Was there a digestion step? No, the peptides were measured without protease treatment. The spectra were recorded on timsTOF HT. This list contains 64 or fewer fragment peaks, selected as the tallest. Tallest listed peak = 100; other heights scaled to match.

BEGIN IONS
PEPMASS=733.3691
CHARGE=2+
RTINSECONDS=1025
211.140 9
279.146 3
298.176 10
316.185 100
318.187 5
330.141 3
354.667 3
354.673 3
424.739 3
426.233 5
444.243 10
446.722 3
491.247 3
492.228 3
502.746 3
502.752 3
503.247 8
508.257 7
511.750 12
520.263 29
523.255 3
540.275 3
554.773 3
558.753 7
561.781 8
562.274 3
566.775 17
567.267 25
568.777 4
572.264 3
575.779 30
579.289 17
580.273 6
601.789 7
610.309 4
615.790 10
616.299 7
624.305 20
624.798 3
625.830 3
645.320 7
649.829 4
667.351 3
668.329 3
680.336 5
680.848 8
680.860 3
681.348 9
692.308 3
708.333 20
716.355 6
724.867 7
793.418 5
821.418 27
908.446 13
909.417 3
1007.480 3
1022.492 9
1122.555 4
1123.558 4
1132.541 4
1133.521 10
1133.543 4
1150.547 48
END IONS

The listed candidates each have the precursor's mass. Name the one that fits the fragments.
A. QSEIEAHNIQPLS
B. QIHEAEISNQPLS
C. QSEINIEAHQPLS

B: QIHEAEISNQPLS. Matched b and y ions stand at 10 for A, 15 for B and 10 for C.

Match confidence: high, 99%
Fragment matches: y(3) at 316.19; b(10) at 1150.55; b(10)²⁺ at 575.78; b(7) at 821.42; b(10)-NH3²⁺ at 567.27; b(11)²⁺ at 624.31; b(6) at 708.33; b(10)-H2O²⁺ at 566.78; b(5) at 579.29; b(8) at 908.45; b(9)²⁺ at 511.75; b(10)-NH3 at 1133.52; y(4) at 444.24; b(11)-NH3²⁺ at 615.79; y(3)-H2O at 298.18; b(12)²⁺ iso1 at 681.35; b(9) at 1022.49; b(12)²⁺ at 680.85; b(4) at 508.26; y(6) at 645.32; y(4)-H2O at 426.23; a(7) at 793.42; a(6) at 680.34; b(10)-H2O iso1 at 1133.54; b(10)-H2O at 1132.54; a(10) at 1122.56; a(10) iso1 at 1123.56; y(5)-H2O at 540.28; internal SNQ at 330.14; b(9)-H2O²⁺ at 502.75; b(6)²⁺ at 354.67